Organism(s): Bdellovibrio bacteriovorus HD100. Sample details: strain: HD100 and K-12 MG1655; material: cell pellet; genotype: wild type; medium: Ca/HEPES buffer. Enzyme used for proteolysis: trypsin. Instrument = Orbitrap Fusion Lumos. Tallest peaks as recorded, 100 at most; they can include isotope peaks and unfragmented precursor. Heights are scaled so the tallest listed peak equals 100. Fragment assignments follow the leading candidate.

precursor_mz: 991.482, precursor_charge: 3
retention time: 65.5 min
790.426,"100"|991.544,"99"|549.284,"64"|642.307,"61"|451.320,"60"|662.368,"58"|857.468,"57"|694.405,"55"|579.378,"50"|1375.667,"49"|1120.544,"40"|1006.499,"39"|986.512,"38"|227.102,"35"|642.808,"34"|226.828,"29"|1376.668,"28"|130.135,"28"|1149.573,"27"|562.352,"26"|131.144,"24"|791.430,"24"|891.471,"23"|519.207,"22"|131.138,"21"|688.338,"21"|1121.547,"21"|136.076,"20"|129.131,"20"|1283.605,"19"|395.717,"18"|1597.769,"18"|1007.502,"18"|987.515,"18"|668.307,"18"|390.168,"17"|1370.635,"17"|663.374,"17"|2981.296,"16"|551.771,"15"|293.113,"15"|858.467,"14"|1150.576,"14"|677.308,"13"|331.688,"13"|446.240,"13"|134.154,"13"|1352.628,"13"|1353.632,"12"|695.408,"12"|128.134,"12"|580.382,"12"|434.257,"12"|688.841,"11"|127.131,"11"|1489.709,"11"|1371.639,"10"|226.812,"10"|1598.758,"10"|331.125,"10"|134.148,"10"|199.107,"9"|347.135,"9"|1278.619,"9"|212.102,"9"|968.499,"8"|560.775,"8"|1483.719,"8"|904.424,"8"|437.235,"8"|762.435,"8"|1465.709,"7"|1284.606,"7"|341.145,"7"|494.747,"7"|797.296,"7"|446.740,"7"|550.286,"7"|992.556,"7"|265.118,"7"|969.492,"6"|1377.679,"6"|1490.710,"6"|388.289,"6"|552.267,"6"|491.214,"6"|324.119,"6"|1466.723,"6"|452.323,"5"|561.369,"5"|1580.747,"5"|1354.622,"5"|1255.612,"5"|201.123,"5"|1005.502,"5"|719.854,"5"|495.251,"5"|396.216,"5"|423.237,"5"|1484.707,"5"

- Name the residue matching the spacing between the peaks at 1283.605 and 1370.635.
  The distance between the peaks is 87.030, which fits the residue mass of serine (S), 87.032.

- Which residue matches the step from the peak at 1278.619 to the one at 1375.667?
  Subtraction gives 97.048, which matches the residue mass of proline (P) (97.053).

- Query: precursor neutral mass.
  2971.424 Da, from (m/z − 1.00728) × 3.

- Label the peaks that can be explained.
  127.131 (reporter ion) | 128.134 (reporter ion) | 129.131 (reporter ion) | 130.135 (reporter ion) | 131.138 (reporter ion) | 131.144 (reporter ion) | 134.148 (reporter ion) | 134.154 (reporter ion) | 136.076 (imm(Y)) | 199.107 (int. PE-CO) | 201.123 (int. SL) | 212.102 (int. NP) | 227.102 (int. PE) | 265.118 (int. EY-CO) | 293.113 (int. EY) | 331.125 (int. TDN) | 341.145 (int. NPE) | 390.168 (int. PEY) | 434.257 (b1) | 451.320 (y1) | 452.323 (y1 isotope) | 519.207 (int. PEYE) | 549.284 (b2) | 550.286 (b2 isotope) | 561.369 (y2-H2O) | 562.352 (y2-NH3) | 579.378 (y2) | 580.382 (y2 isotope) | 662.368 (b3) | 663.374 (b3 isotope) | 688.338 (y8++) | 688.841 (y8++ isotope) | 694.405 (y3) | 695.408 (y3 isotope) | 762.435 (a4) | 790.426 (b4) | 791.430 (b4 isotope) | 797.296 (int. PEYEYD) | 857.468 (y4) | 858.467 (y4 isotope) | 891.471 (b5) | 968.499 (y5-H2O) | 986.512 (y5) | 987.515 (y5 isotope) | 1006.499 (b6) | 1007.502 (b6 isotope) | 1120.544 (b7) | 1121.547 (b7 isotope) | 1149.573 (y6) | 1150.576 (y6 isotope) | 1255.612 (a8) | 1278.619 (y7) | 1283.605 (b8) | 1284.606 (b8 isotope) | 1352.628 (b9-H2O) | 1353.632 (b9-H2O isotope) | 1370.635 (b9) | 1371.639 (b9 isotope) | 1375.667 (y8) | 1376.668 (y8 isotope) | 1377.679 (y8 2nd isotope) | 1465.709 (b10-H2O) | 1466.723 (b10-H2O isotope) | 1483.719 (b10) | 1489.709 (y9) | 1490.710 (y9 isotope) | 1580.747 (b11-NH3) | 1597.769 (b11) | 1598.758 (b11 isotope)

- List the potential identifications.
    (tmtpro)-EDIQTDNYSLNPEYEYDQK(tmtpro) | 99%

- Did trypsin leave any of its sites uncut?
  None were missed.

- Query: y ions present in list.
  y1, y2, y3, y4, y5, y6, y7, y8 and y9.

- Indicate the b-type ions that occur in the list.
  b1, b2, b3, b4, b5, b6, b7, b8, b9, b10 and b11.